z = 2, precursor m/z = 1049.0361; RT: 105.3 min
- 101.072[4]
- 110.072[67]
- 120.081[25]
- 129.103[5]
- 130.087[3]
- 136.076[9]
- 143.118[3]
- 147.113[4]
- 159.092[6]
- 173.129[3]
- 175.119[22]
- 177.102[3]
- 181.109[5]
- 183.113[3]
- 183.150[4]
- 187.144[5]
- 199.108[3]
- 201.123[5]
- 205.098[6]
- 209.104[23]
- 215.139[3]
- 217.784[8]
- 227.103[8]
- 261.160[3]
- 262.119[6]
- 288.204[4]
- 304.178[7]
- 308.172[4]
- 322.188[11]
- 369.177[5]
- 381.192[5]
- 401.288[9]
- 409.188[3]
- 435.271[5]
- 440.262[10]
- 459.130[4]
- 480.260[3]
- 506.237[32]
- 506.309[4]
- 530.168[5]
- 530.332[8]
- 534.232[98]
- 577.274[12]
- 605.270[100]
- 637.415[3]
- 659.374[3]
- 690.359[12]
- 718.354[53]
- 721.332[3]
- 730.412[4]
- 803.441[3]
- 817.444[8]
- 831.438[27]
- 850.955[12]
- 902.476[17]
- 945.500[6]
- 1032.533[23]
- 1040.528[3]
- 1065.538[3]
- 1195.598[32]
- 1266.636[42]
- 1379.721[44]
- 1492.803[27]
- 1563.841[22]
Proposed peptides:
* [Gln->pyro-Glu]-QDAVHAILAYSQSAEELLR (confidence 0.99)
Theoretical neutral mass: 2096.0538 Da
Precursor error: +1.8 ppm
Intensity explained: 83%
Cleavages seen: 15 of 18
Organism: Homo sapiens
Matched peaks:
605.270 b6
534.232 b5
110.072 H immonium
718.354 b7
1379.721 y12
1266.636 y11
1195.598 y10
506.237 a5
1492.803 y13
831.438 b8
1032.533 y9
209.104 int HA
175.119 y1
1563.841 y14
902.476 b9
690.359 y12²⁺
850.955 y15²⁺
577.274 a6
322.188 int HAI
136.076 Y immonium
401.288 y3
817.444 y7
530.332 y4
945.500 y8
181.109 int HA-CO
435.271 int HAIL
288.204 y2
308.172 int AVH
730.412 y6
101.072 Q immonium
1040.528 precursor-NH3²⁺
1065.538 b10
803.441 a8
659.374 y5

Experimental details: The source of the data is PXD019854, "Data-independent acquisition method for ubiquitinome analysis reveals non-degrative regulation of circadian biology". Organism of origin: Homo sapiens. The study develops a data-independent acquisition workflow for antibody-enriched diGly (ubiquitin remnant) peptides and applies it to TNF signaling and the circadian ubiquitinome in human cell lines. Experimental condition: strain: U2OS; material: cells; treatment: MG132 (proteasome inhibitor); dose: 10 µM; time: 4 h; medium: DMEM with 10% fetal bovine serum; extract: diGly (K-ε-GG) antibody enrichment; fraction: pool P2. For digestion, trypsin was used. These are HCD spectra acquired on Q Exactive.